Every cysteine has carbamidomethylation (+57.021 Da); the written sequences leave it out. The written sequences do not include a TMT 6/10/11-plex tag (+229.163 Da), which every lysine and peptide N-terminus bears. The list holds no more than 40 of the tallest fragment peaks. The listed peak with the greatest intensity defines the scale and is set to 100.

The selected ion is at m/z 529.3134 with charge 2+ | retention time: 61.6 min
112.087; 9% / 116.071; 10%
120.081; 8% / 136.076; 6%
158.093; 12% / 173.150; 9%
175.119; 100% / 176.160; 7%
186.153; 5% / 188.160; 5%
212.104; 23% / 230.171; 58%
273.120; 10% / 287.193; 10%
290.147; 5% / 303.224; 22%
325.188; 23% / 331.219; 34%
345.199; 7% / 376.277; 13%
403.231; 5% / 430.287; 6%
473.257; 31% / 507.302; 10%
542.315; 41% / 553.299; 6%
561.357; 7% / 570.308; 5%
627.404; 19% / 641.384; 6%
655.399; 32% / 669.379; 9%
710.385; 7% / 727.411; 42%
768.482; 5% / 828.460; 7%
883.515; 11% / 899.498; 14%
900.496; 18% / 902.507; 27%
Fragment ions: 112.087 is imm(R-NH3) | 158.093 is y1-NH3+ | 175.119 is y1+ | 212.104 is int. PN | 230.171 is tag ion | 273.120 is y2-NH3+ | 290.147 is y2+ | 303.224 is a1+ | 325.188 is int. PNL | 331.219 is b1+ | 403.231 is y3+ | 542.315 is b3+ | 553.299 is int. PNLID | 627.404 is a4+ | 655.399 is b4+ | 710.385 is y6-NH3+ | 727.411 is y6+ | 768.482 is b5+ | 883.515 is b6+
Ranking:
#1 TPNLIDR: 98%
PTMs: only the fixed ones
Theoretical neutral mass: 1056.6130 Da
Error: -0.8 ppm
Explained intensity: 68%
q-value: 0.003
Protein: Mannose-1-phosphate guanyltransferase (PSA1, P41940)
Residues: 153-159
Observed mass: 1056.612 Da
Specificity: one end was not made by the enzyme

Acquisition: The material is from Saccharomyces cerevisiae. The study asks which nuclear proteins change in abundance in the earliest stages of replicative aging in budding yeast. Nuclei from young daughter cells (about 0-2 generations) and moderately aged mother cells (about 6-7 generations) from mini-chemostat aging devices were compared by TMT proteomics, with 5 biological replicates per group multiplexed together. The protein sample was treated with trypsin for digestion. MS used: Q Exactive.